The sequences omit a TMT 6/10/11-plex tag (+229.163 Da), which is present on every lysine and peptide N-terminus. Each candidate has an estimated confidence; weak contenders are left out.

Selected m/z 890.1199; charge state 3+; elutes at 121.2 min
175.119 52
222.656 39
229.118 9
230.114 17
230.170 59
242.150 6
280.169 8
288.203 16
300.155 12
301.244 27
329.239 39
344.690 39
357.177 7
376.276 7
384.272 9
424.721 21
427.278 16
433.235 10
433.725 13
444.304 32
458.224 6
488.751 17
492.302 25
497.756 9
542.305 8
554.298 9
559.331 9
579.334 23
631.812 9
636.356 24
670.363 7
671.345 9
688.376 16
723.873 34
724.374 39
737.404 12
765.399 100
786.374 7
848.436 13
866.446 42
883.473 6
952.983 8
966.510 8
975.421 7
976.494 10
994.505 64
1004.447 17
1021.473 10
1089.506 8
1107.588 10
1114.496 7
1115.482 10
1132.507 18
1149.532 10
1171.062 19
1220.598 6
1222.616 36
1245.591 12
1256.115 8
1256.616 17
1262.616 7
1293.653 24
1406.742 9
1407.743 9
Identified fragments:
y(1) 175.119
y(3)++ 222.656
int ID 229.118
int TQ 230.114
cleaved tag 230.170
int QI 242.150
y(4)++ 280.169
int IDA 300.155
a(1) 301.244
b(1) 329.239
y(5)++ 344.690
int QID 357.177
y(3)-NH3 427.278
y(3) 444.304
int TQID 458.224
b(2) 492.302
y(4)-NH3 542.305
y(4) 559.331
b(3) 579.334
y(10)++ 631.812
b(4) 636.356
y(5)-H2O 670.363
y(5)-NH3 671.345
y(5) 688.376
y(12)++ 723.873
y(12)++ isotope 724.374
a(5) 737.404
b(5) 765.399
y(6)-NH3 786.374
b(6)-H2O 848.436
b(6) 866.446
a(7) 966.510
b(7)-H2O 976.494
b(7) 994.505
y(8)-NH3 1004.447
y(8) 1021.473
b(8) 1107.588
y(9)-NH3 1132.507
y(9) 1149.532
b(9) 1222.616
y(10)-NH3 1245.591
y(10) 1262.616
b(10) 1293.653
b(11) 1406.742
b(11) isotope 1407.743
Possible identities:
* VYSGETQIDALIQSMDEDIRR | 99%
Modified residues: only the fixed ones
Molecular formula: C110[13C]4H187N30[15N]O40S
Calculated mass: 2667.3377 Da
Mass error: +0.1 ppm
Bonds covered: 17 of 20
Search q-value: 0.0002
Taxon: Drosophila melanogaster
Neutral mass: 2667.338 Da

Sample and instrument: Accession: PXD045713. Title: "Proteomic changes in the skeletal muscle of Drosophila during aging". Species: Drosophila melanogaster. Sample conditions: run type: fraction series; strain: w1118; material: thorax (skeletal muscle), male; mixed conditions: age 1 week and 8 weeks; fraction: 15. The proteins underwent trypsin digestion. Precursors were fragmented using HCD; instrument: Orbitrap Fusion.